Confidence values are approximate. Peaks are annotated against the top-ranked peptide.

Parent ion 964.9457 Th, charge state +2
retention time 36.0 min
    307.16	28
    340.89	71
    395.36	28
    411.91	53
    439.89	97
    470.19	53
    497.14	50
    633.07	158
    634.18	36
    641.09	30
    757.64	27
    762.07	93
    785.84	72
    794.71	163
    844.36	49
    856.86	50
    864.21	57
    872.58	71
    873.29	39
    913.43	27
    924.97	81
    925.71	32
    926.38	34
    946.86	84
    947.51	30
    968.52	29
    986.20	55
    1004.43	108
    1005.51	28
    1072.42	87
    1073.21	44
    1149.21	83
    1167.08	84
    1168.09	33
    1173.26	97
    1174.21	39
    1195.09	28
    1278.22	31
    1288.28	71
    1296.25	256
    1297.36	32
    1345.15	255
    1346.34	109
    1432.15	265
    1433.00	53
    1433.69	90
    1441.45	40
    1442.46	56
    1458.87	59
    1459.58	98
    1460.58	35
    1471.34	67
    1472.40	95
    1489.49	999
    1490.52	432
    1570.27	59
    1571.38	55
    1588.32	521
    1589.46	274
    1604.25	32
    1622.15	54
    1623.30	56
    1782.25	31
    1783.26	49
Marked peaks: 470.19 is y3; 633.07 is y4; 762.07 is y5; 924.97 is y6; 1072.42 is y7; 1173.26 is y8; 1288.28 is y9; 1345.15 is y10; 1432.15 is y11; 1489.49 is y12; 1588.32 is y13; 794.71 is y13^2; 844.36 is y14^2; 872.58 is y15^2; 340.89 is b4; 439.89 is b5; 497.14 is b6; 641.09 is b8; 1004.43 is b11; 1167.08 is b12; 1296.25 is b13; 1459.58 is b14; 1471.34 is y12-H2O; 1472.40 is y12-NH3; 1570.27 is y13-H2O; 986.20 is b11-H2O; 1149.21 is b12-H2O; 1278.22 is b13-H2O; 1441.45 is b14-H2O; 411.91 is a5; 634.18 is y4+i; 1005.51 is b11+i; 1168.09 is b12+i; 1174.21 is y8+i; 1297.36 is b13+i; 1346.34 is y10+i; 1433.00 is y11+i; 1460.58 is b14+i; 1490.52 is y12+i; 1589.46 is y13+i
Likeliest peptide: IAGVVGSGDTFYEYYC[Carbamidomethyl]K
Chance of being right: 0.99
Other contenders: none
PTMs: carbamidomethylation on C16; Chemical formula: C88H125N19O28S; Precursor error: +5.5 ppm; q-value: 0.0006; Protein match: Flavodoxin (C8U37_1022, A0A2T5IQ10); Measured neutral mass: 1927.877 Da; Residues the ladder does not order: I1-A2, Y15-K17

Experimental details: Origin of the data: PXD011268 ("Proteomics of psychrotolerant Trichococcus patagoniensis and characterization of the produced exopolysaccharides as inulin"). Derived from Trichococcus patagoniensis. Recorded for this sample: strain: DSM 18806T; material: cells; treatment: growth at 30 °C; extract: French press lysate, in-gel tryptic digest; fraction: gel slice d. The proteins underwent trypsin digestion. Peptides were fragmented with CID and the spectra were recorded on LTQ Orbitrap. Fragment m/z values are accurate only to about 0.5.